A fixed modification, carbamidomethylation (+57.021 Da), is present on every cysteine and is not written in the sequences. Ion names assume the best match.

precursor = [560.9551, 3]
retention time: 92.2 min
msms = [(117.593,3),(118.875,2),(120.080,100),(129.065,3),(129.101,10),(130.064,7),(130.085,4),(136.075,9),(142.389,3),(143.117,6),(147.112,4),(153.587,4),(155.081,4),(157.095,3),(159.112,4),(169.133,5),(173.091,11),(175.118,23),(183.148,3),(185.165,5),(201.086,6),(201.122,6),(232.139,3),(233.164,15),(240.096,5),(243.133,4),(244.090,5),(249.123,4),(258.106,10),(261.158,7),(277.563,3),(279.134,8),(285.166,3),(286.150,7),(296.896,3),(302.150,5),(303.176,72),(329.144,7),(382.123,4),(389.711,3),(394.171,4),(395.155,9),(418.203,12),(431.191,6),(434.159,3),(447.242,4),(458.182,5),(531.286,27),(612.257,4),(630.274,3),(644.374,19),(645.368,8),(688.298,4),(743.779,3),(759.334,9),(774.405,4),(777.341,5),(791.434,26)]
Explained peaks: {"y1 +R": 175.12, "y2 +Q": 303.18, "y3 +D": 418.20, "y4 +L": 531.29, "y5 +L": 644.37, "y6 +F": 791.43, "b2 +AE": 201.09, "b3 +Q": 329.14, "b4 +E": 458.18, "b6 +AT": 630.27, "b7 +F": 777.34, "y2-H2O": 285.17, "y2-NH3": 286.15, "y6-NH3": 774.41, "b6-H2O": 612.26, "b7-H2O": 759.33, "a2": 173.09, "int(FI-CO)": 233.16, "int(EQ-H2O)": 240.10, "int(DQ)": 244.09, "int(TF)": 249.12, "int(EQ)": 258.11, "int(FI)": 261.16, "imm. F": 120.08}
Proposed sequence: AEQEATFIFLLDQR (confidence 0.99)
Molecular formula: C76H117N19O24 | Matched intensity: 71% | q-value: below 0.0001 | From protein: Uncharacterized protein (NITMOv2_0369, A0A0K2G791) | Observed mass: 1679.843 Da | Stretches of unproven order: A1-E2, A5-T6

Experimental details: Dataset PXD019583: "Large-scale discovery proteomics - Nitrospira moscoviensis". This one is from Nitrospira moscoviensis. Sample conditions: run type: fraction series; strain: M-1; genome: NZ_CP011801.1; material: cells; medium: NOB mineral salts medium with nitrite; setting: membrane bioreactor, steady state; extract: soluble protein fraction, high pH reversed-phase fractionated; fraction: high pH fraction 6. Digestion: trypsin. Source instrument: Q Exactive.